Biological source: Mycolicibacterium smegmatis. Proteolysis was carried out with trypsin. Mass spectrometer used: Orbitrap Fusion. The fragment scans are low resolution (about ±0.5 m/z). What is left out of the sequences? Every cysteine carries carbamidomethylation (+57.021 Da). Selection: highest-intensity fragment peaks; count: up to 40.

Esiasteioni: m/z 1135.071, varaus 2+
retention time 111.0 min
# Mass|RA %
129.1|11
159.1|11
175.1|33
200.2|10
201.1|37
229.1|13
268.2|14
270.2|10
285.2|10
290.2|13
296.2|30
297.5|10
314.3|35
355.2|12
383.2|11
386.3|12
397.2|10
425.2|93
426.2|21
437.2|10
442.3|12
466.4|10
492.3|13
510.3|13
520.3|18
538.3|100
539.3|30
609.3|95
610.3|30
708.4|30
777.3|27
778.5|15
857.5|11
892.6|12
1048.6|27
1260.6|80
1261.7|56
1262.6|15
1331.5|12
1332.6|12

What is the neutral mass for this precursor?
The m/z less the proton mass (1.00728), all multiplied by 2, is 2268.127 Da.

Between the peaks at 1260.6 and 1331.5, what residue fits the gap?
The gap amounts to 70.9; the matching residue is alanine (A) at residue mass 71.0.

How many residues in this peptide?
Length: 21 residues.

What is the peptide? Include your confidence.
(pyro)-QLAELAVETAPDGVDLQVFDR
Assignment confidence: 99%

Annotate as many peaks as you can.
175.1 [y1], 290.2 [y2], 437.2 [y3], 777.3 [y6], 892.6 [y7], 1048.6 [y9], 1260.6 [y11], 1331.5 [y12], 296.2 [b3], 425.2 [b4], 538.3 [b5], 609.3 [b6], 708.4 [b7], 857.5 [y16-H2O^2], 520.3 [b5-H2O], 268.2 [a3], 397.2 [a4], 510.3 [a5], 426.2 [b4 13C], 539.3 [b5 13C], 610.3 [b6 13C], 778.5 [y6 13C], 1261.7 [y11 13C], 1332.6 [y12 13C]

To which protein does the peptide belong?
NADPH-dependent FMN reductase (MSMEI_0987, I7FIU5), residues 21 to 41.

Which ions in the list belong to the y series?
y1, y2, y3, y6, y7, y9, y11 and y12.